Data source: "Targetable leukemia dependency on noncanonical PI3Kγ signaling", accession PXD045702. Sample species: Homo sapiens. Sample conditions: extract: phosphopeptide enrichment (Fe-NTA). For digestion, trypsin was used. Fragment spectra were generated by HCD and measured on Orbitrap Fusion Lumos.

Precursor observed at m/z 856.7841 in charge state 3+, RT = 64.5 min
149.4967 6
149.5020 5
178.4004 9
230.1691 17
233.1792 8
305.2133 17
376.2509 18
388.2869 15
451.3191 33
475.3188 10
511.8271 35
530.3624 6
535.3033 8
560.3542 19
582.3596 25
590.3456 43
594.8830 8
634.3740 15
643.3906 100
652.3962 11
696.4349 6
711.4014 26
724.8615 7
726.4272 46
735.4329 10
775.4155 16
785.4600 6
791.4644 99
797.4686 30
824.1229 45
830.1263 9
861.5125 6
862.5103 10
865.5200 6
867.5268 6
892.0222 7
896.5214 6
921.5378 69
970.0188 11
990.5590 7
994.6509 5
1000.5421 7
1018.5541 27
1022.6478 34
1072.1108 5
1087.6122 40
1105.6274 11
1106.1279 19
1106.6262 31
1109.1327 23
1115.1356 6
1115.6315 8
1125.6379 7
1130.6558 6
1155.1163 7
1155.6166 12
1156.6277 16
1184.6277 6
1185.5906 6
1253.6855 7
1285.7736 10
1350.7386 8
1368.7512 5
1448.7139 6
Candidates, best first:
- (tmtpro)-AVDK(tmtpro)PPS(ph)PS(ph)PIEMK(tmtpro) - high, 99%
PTMs: a TMTpro tag on the N-terminus, a TMTpro tag on K4, phosphorylation on S7, phosphorylation on S9 and a TMTpro tag on K14 | Calculated mass: 2567.3293 Da | Precursor mass error: +0.4 ppm | Cleavages seen: 10 of 13 | From protein: BCL11 transcription factor A (BCL11A, Q9H165) | Species: Homo sapiens | Residues the ladder does not order: P6-S7, P8-S9, P10-I11
Explained peaks:
  305.2133 tag ion
  376.2509 b(1)
  451.3191 y(1)
  475.3188 b(2)
  511.8271 b(4)^2
  530.3624 internal-K(tmtpro)P
  560.3542 b(5)^2
  582.3596 y(2)
  590.3456 b(3)
  643.3906 b(7)-98^2
  711.4014 y(3)
  724.8615 y(10)-98^2
  775.4155 b(9)-98^2
  824.1229 prec-98^3
  921.5378 y(5)
  990.5590 y(6)-98
  994.6509 a(4)
  1022.6478 b(4)
  1087.6122 y(7)-98
  1185.5906 y(7)
  1285.7736 b(7)-98
  1448.7139 y(10)-98